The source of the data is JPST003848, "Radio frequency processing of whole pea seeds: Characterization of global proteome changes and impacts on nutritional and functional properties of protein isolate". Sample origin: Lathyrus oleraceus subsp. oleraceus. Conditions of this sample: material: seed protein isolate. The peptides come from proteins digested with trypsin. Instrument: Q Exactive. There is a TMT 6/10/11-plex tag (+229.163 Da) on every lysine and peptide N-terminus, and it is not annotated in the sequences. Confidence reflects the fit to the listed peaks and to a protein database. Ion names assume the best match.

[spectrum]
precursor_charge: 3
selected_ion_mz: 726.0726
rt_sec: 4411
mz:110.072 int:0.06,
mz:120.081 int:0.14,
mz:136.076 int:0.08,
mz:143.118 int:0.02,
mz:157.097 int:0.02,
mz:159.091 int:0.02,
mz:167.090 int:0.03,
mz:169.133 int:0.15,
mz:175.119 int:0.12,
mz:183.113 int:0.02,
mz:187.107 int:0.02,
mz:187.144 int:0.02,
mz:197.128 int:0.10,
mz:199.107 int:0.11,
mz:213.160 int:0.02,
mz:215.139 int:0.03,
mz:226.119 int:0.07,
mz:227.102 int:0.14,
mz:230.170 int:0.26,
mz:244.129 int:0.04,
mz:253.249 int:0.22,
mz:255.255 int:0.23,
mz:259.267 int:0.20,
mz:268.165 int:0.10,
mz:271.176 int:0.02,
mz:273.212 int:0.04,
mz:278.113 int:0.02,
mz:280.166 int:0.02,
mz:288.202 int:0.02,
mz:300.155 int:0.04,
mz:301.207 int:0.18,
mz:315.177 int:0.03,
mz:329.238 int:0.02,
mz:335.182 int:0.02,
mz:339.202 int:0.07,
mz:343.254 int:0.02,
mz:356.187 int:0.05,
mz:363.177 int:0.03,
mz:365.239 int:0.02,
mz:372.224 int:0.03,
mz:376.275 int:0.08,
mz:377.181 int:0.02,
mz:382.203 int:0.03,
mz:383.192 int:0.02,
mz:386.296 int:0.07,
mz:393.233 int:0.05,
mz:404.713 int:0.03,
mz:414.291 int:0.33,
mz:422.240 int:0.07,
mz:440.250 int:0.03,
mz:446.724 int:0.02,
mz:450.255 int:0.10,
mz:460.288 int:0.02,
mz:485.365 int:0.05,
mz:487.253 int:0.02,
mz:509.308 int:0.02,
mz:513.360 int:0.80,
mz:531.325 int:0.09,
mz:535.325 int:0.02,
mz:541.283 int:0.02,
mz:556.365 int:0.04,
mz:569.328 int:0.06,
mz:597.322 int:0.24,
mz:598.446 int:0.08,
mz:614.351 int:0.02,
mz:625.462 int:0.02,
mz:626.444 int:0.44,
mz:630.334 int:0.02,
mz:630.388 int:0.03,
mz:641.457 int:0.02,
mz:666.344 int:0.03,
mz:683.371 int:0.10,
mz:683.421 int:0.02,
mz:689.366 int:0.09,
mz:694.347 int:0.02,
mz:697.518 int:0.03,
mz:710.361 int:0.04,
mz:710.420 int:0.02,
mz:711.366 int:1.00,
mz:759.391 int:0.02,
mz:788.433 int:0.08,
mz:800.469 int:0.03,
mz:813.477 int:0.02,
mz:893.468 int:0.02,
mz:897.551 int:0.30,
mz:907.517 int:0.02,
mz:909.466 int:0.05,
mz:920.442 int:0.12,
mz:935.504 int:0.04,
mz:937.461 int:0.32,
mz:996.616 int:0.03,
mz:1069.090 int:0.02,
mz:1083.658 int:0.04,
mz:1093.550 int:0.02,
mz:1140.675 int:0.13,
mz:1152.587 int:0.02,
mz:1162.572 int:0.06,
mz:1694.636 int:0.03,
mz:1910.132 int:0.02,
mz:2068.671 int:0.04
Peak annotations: 120.081 (F immonium); 136.076 (Y immonium); 175.119 (y1); 226.119 (internal VGS-H2O); 230.170 (tag ion); 244.129 (internal VGS); 268.165 (internal GIP); 271.176 (y2-NH3); 288.202 (y2); 339.202 (internal PVAA); 365.239 (a1); 372.224 (y3-NH3); 383.192 (internal PEVG); 393.233 (b1); 440.250 (internal PVAAT); 450.255 (b2); 460.288 (y4); 531.325 (y5); 569.328 (a3); 597.322 (b3); 630.388 (y6); 683.371 (a4); 710.420 (y7-NH3); 711.366 (b4); 897.551 (y9); 909.466 (a6); 920.442 (b6-NH3); 937.461 (b6); 996.616 (y10); 1083.658 (y11); 1093.550 (b8); 1140.675 (y12); 1162.572 (b9-H2O)
First choice: YGFNPEVGSVGIPVAATIR
Certainty: firm, 99%
Modifications: only the fixed ones | Error: +3.2 ppm | Explained intensity: 45% | Cleavages seen: 14 of 18 | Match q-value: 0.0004 | Neutral mass: 2175.196 Da | Order not shown by the fragments: P5-E6, G11-P13, A16-T17